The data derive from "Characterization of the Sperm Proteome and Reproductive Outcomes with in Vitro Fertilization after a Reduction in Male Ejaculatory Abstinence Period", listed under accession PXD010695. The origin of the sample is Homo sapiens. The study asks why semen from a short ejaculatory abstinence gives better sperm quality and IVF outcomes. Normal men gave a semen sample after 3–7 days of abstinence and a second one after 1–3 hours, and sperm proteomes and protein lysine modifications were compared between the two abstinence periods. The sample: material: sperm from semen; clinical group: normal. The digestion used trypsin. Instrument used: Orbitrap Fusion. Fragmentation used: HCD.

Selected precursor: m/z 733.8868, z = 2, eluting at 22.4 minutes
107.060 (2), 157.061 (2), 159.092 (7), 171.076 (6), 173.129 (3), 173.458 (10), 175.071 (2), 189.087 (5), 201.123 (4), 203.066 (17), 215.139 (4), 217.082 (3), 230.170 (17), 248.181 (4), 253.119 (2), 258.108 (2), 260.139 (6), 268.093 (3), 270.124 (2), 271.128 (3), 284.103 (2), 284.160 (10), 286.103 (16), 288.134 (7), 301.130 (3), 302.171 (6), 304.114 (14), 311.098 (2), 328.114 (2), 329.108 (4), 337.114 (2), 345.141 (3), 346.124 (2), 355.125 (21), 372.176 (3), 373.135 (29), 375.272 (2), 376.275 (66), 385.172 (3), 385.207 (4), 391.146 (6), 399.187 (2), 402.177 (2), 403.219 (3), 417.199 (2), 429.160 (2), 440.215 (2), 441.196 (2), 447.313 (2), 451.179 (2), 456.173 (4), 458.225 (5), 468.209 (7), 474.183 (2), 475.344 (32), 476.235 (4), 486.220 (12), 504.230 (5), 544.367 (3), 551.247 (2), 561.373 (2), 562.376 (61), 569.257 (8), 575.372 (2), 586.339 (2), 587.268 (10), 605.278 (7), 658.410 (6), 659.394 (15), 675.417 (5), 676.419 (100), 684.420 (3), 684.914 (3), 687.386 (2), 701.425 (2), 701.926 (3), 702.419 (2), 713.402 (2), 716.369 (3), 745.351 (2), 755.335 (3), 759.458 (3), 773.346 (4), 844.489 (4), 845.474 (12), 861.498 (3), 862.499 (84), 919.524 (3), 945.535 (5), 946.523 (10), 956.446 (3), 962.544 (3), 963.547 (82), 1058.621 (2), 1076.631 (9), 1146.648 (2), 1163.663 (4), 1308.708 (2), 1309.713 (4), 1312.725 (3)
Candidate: SDTSLTWNSVK[TMT6plex]
ID confidence: high
Could also be: none found
PTMs: a TMT 6/10/11-plex tag on K11; Share of listed intensity explained: 80%; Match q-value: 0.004; Organism: Homo sapiens; Precursor neutral mass: 1465.759 Da
Fragment assignments: 376.275: y1; 475.344: y2; 562.376: y3; 676.419: y4; 862.499: y5; 963.547: y6; 1076.631: y7; 1163.663: y8; 203.066: b2; 304.114: b3; 391.146: b4; 504.230: b5; 605.278: b6; 544.367: y3-18; 658.410: y4-18; 659.394: y4-17; 844.489: y5-18; 845.474: y5-17; 945.535: y6-18; 946.523: y6-17; 1058.621: y7-18; 286.103: b3-18; 373.135: b4-18; 486.220: b5-18; 587.268: b6-18; 773.346: b7-18; 175.071: a2; 476.235: a5; 171.076: int TS-18; 173.129: int SL-28; 189.087: int TS; 201.123: int SL; 215.139: int LT; 217.082: int DT; 260.139: int TW-28; 270.124: int TW-18; 284.160: int TSL-18; 288.134: int TW; 301.130: int WN; 302.171: int TSL; 402.177: int TWN; 403.219: int TSLT; 417.199: int DTSL; 159.092: Imm-W; 230.170: whole tag